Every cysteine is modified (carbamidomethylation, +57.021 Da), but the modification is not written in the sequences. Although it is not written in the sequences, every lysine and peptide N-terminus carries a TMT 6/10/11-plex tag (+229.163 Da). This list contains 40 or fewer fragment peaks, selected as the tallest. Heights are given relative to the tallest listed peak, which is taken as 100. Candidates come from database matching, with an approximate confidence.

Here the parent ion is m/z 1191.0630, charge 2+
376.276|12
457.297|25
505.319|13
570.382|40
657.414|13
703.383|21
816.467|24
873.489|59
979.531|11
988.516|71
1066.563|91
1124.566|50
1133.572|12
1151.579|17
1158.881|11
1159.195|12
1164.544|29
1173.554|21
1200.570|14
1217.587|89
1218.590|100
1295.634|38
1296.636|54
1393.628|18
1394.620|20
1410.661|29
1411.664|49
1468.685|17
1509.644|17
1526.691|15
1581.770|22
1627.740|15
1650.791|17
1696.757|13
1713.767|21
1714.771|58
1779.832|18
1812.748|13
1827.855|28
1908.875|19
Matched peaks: y1 376.28; b2 457.30; y2 505.32; b3 570.38; b4 657.41; y4-H3PO4 703.38; y5-H3PO4 816.47; b6 873.49; y6-H3PO4 979.53; b7 988.52; y7-H3PO4 1066.56; y7 1164.54; b9 1217.59; b9+i 1218.59; y9-H3PO4 1295.63; y9-H3PO4+i 1296.64; y10-H3PO4 1410.66; y10-H3PO4+i 1411.66; y13-H3PO4 1713.77
Proposed peptide: NIISTDDNDSYLS[+79.9663]EEK
P(correct): 0.99
Close rivals: n/a
Theoretical neutral mass: 2380.1089 Da
Intensity explained: 65%
Protein match: SAP domain-containing protein, putative (PF3D7_0912500, C0H535)
Species: Plasmodium falciparum
Residues whose order the peaks leave open: N1-I2, T5-D6, N8-D9, S10-E14

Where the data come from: In terms of species, the sample is from Plasmodium falciparum 3D7. The sample: strain: 3D7 DiCre PP7-HA:loxP; material: schizonts (saponin-lysed parasite pellet); medium: RPMI 1640 with Albumax II in human erythrocytes; extract: SMOAC phosphopeptide enrichment, basic reversed-phase fractionation; tmt channels: vehicle (DMSO) vs rapamycin-induced PP7 disruption, 5 each; fraction: fraction 4. enzyme=trypsin. Measured on Orbitrap Eclipse (CID).